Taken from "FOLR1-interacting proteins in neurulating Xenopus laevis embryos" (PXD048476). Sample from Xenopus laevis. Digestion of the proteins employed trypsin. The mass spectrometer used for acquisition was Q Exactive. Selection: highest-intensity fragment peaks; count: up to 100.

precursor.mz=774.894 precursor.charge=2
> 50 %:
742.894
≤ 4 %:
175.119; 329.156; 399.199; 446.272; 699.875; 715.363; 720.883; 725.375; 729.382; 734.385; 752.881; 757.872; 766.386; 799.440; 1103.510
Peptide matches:
1) GRDQGTVIM[Oxidation]EVTAR (0.60)
2) anything else (0.40)
Observed mass: 1547.773 Da
Assigned peaks: 742.894 = p-CH4SO²⁺, 766.386 = p-NH3²⁺, 175.119 = y1, 329.156 = b3, 446.272 = y4, 1103.510 = b10